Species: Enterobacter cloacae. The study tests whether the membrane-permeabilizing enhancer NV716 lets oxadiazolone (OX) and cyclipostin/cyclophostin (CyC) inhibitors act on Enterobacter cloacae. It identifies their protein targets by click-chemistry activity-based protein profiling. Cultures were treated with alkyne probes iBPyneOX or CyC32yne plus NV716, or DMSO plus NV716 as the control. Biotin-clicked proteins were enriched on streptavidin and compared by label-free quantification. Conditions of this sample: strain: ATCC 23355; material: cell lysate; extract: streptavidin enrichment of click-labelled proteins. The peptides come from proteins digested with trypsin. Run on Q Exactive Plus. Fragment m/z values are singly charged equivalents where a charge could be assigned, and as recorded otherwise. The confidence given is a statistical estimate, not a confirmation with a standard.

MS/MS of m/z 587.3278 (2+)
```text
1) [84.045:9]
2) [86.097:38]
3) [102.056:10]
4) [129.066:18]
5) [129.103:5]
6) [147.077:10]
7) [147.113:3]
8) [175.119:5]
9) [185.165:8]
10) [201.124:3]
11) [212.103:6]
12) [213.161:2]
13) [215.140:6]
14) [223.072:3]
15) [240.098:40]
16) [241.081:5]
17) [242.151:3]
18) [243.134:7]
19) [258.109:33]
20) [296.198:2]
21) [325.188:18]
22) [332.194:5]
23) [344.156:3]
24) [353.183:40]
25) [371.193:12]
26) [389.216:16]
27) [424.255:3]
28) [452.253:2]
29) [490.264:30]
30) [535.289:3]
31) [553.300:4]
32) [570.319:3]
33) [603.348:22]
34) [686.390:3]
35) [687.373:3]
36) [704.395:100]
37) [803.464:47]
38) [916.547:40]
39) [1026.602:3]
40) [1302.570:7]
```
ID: EQLVTLTGGQK (very high)
Mods: none
Molecular formula: C50H88N14O18
Mass error: +0.8 ppm
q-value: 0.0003
Residues whose order the peaks leave open: E1-Q2, G9-Q10
Matched peaks:
| m/z | ion |
|---|---|
| 704.395 | y7 |
| 803.464 | y8 |
| 916.547 | y9 |
| 240.098 | b2-H2O |
| 353.183 | b3-H2O |
| 86.097 | Imm-L/I |
| 258.109 | b2 |
| 490.264 | y5 |
| 603.348 | y6 |
| 389.216 | y4 |
| 371.193 | b3 |
| 102.056 | a1 |
| 84.045 | Imm-E-H2O |
| 185.165 | internal LV-CO |
| 215.140 | internal TL |
| 332.194 | y3 |
| 129.103 | y1-H2O |
| 241.081 | b2-NH3 |
| 553.300 | b5-H2O |
| 687.373 | y7-NH3 |
| 201.124 | internal VT |
| 344.156 | internal TGGQ |
| 147.113 | y1 |
| 1026.602 | y10-H2O |
| 686.390 | y7-H2O |
| 242.151 | internal QL |
| 213.161 | internal LV |
| 452.253 | b4-H2O |